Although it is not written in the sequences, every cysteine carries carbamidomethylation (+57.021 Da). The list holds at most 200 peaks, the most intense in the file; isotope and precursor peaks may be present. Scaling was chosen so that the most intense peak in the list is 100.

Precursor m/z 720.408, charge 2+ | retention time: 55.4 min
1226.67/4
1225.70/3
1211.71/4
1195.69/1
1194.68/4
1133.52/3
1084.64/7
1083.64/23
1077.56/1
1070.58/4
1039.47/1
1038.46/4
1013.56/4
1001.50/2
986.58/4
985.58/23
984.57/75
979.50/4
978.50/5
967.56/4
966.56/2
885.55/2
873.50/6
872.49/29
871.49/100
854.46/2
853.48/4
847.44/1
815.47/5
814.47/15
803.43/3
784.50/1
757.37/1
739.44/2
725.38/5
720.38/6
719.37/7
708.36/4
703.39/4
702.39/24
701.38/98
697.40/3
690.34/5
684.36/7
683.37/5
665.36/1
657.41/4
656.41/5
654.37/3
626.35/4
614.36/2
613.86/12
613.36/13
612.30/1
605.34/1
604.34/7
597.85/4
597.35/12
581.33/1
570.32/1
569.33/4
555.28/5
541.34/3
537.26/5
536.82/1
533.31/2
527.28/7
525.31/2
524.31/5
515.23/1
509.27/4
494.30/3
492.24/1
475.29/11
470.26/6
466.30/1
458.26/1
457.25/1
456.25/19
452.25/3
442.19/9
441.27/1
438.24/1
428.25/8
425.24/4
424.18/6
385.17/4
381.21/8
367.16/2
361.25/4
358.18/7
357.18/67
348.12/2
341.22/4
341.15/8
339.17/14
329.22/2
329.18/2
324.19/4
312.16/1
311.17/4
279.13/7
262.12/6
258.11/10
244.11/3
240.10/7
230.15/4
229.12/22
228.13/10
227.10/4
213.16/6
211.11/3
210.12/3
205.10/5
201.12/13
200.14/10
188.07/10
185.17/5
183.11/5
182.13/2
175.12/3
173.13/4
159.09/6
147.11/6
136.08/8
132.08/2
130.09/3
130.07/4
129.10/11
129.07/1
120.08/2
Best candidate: VEQVLGLPENTLK
How sure: 0.99
Intensity explained: 72%
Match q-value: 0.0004
Neutral mass: 1438.801 Da
Order not shown by the fragments: V1-E2, P8-E9, T11-L12
Fragment annotation:
- y1-H2O, 129.10
- y1-NH3, 130.09
- y1, 147.11
- VL-CO internal, 185.17
- QV-CO internal, 200.14
- a2, 201.12
- b2-H2O, 211.11
- VL internal, 213.16
- PE internal, 227.10
- QV internal, 228.13
- b2, 229.12
- EQ-H2O internal, 240.10
- EQ internal, 258.11
- a3, 329.18
- b3-H2O, 339.17
- PEN internal, 341.15
- QVL internal, 341.22
- b3, 357.18
- b3 isotope, 358.18
- y3, 361.25
- a4, 428.25
- b4-H2O, 438.24
- PENT internal, 442.19
- b4, 456.25
- b4 isotope, 457.25
- y4-NH3, 458.26
- EQVL internal, 470.26
- y4, 475.29
- a5, 541.34
- PENTL internal, 555.28
- b5, 569.33
- y11-H2O++, 597.35
- y11-H2O++ isotope, 597.85
- b6, 626.35
- y6-H2O, 683.37
- y6, 701.38
- y6 isotope, 702.39
- y6 2nd isotope, 703.39
- b7, 739.44
- y7, 814.47
- y7 isotope, 815.47
- y8-H2O, 853.48
- y8-NH3, 854.46
- y8, 871.49
- y8 isotope, 872.49
- y8 2nd isotope, 873.50
- y9-H2O, 966.56
- y9, 984.57
- y9 isotope, 985.58
- y9 2nd isotope, 986.58
- y10, 1083.64
- y10 isotope, 1084.64
- y11-NH3, 1194.68
- y11-NH3 isotope, 1195.69
- y11, 1211.71

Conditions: Cleavage enzyme: trypsin. For these measurements the instrument was Q Exactive and fragmentation was done by HCD.